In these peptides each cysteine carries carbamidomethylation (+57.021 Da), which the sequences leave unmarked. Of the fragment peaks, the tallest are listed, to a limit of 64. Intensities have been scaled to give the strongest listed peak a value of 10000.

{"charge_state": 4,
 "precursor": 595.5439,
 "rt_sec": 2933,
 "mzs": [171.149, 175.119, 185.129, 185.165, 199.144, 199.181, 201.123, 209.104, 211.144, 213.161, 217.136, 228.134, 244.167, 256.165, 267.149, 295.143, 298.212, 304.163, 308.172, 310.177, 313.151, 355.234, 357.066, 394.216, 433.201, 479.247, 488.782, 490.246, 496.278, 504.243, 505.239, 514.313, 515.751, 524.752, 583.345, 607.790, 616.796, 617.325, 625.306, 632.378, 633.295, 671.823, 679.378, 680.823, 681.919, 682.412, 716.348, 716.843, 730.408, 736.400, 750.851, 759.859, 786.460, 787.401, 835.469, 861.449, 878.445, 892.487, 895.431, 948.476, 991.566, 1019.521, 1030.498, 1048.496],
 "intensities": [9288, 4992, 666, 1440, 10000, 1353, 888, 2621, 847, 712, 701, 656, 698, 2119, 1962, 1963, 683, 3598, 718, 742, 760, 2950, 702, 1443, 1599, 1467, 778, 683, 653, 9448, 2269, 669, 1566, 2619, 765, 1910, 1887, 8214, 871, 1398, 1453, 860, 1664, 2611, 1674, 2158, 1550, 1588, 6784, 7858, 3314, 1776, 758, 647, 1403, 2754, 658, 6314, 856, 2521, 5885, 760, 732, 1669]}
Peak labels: 175.119 y1, 304.163 y2, 433.201 y3, 504.243 y4, 617.325 y5, 730.408 y6, 861.449 y7, 948.476 y8, 1019.521 y9, 209.104 b2, 308.172 b3, 394.216 b7(2+), 1048.496 b9, 524.752 b9(2+), 616.796 b11(2+), 680.823 b12(2+), 716.348 b13(2+), 759.859 b14(2+), 1030.498 b9-18, 515.751 b9-18(2+), 607.790 b11-18(2+), 671.823 b12-18(2+), 750.851 b14-18(2+), 185.129 int LA, 201.123 int VT, 295.143 int PSQ-18, 298.212 int LLA, 313.151 int PSQ, 716.843 b13(2+) 13C
Peptide call: HAVTHLQCTPSQASMLLAEER
Conf.: 0.99
Modifications: only the fixed ones
Molecular formula: C99H163N31O33S2
Theoretical neutral mass: 2378.1471 Da
Bonds covered: 14 of 20
From protein: Non-ribosomal peptide synthetase (MXAN_2796, Q1D8L0)
Protein positions: 1177-1197
Taxon: Myxococcus xanthus
Order not shown by the fragments: H1-A2, T4-Q7, C8-T9, P10-S11

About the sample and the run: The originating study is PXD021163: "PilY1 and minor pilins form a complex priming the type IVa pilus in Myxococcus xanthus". The sample was obtained from Myxococcus xanthus DK 1622. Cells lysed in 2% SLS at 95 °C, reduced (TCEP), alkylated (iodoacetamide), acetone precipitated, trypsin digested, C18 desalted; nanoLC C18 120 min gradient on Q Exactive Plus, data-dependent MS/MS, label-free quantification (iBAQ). Experimental condition: strain: DK1622 derivative. The sample was digested using trypsin.